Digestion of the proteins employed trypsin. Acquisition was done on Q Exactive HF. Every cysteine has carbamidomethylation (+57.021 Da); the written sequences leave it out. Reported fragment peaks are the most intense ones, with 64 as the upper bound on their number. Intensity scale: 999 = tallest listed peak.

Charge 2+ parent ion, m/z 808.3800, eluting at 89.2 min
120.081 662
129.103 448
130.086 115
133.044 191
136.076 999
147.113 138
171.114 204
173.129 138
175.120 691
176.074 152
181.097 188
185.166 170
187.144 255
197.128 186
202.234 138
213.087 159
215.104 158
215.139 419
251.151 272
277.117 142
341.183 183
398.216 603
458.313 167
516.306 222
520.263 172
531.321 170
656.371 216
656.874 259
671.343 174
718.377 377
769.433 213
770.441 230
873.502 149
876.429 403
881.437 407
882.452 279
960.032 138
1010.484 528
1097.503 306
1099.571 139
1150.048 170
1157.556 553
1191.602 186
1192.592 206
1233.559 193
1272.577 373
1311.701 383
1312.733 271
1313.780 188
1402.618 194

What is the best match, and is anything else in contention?
1. LTEDFEYSDILDR [confident, 99%]

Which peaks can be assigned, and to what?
[(120.081, "immonium F"), (136.076, "immonium Y"), (175.120, "y1"), (187.144, "a2"), (197.128, "b2-H2O"), (215.139, "b2"), (277.117, "internal FE"), (516.306, "y4"), (718.377, "y6"), (881.437, "y7"), (1010.484, "y8"), (1157.556, "y9"), (1272.577, "y10")]